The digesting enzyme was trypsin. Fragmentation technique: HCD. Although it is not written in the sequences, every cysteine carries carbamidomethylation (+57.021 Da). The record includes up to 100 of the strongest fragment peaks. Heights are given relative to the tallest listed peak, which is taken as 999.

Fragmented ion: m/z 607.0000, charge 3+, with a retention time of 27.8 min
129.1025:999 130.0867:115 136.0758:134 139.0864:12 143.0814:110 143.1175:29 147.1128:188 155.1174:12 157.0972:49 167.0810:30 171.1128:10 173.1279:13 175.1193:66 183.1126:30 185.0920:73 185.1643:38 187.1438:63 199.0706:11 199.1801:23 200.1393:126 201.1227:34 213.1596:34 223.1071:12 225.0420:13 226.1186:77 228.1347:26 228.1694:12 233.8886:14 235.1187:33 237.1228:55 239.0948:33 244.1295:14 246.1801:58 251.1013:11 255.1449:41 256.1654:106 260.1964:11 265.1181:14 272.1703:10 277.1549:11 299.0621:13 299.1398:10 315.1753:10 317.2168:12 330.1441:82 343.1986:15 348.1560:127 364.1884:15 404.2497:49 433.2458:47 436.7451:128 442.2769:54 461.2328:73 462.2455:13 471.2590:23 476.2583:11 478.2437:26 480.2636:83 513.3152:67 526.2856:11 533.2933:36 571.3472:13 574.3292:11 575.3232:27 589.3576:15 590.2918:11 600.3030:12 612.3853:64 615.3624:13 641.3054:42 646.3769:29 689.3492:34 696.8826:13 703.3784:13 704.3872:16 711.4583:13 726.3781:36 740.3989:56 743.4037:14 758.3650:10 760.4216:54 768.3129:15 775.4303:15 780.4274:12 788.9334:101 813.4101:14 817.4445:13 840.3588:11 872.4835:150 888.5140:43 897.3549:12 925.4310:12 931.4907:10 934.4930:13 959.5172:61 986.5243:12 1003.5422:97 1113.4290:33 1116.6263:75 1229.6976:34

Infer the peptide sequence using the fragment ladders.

Converting the precursor at m/z 607.0000 (3+) to neutral mass gives 1817.978 Da.

For the y series, read from the C-terminus and start from water plus a proton (19.018):
y1 147.1128: +128.0950 = K
y2 246.1801: +99.0673 = V
y3 317.2168: +71.0367 = A
y4 404.2497: +87.0329 = S
y5 533.2933: +129.0436 = E
y6 646.3769: +113.0836 = L/I
y7 760.4216: +114.0447 = N
y8 888.5140: +128.0924 = K
y9 1003.5422: +115.0282 = D
y10 1116.6263: +113.0841 = L/I
y11 1229.6976: +113.0713 = L/I
Spacing between the final y ion and MH+: 589.29 = a gap of unknown composition

b ladder from the N-terminus, baseline proton = 1.007:
b 590.2918: +589.2845 = a gap of unknown composition
b 703.3784: +113.0866 = L/I
b 931.4907: +228.1123 = a gap consistent with D + L/I, or E + V, or M + P

The steps fix (589.2845 Da)LLDKNLESAVK, where a mass stands for residues that they leave open. L stands for leucine or isoleucine, which have the same mass.

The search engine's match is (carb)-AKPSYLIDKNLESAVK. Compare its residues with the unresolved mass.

(carb)-AKPSY accounts for the 589.2845 gap (calc. 589.286).
Its calculated mass is 1817.989 Da, and the precursor gives 1817.978.

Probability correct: 90%
Labelled peaks: 129.1025 [y1-18]; 147.1128 [y1]; 136.0758 [Imm-Y]; 348.1560 [internal-PSY]; 130.0867 [y1-17]; 788.9334 [y14^2]; 1003.5422 [y9]; 330.1441 [internal-PSY-18]; 226.1186 [b2-17]; 1116.6263 [y10]; 246.1801 [y2]; 740.3989 [y13^2]; 760.4216 [y7]; 404.2497 [y4]; 888.5140 [y8]; 533.2933 [y5]; 1229.6976 [y11]; 689.3492 [internal-PSYLID]; 646.3769 [y6]; 471.2590 [internal-IDKN]; 364.1884 [internal-SYL]; 696.8826 [y12^2]; 615.3624 [y11^2]; 703.3784 [b6]; 780.4274 [y14-17^2]; 317.2168 [y3]; 986.5243 [y9-17]; 228.1694 [y2-18]; 590.2918 [b5]; 931.4907 [b8]; 315.1753 [y6-17^2]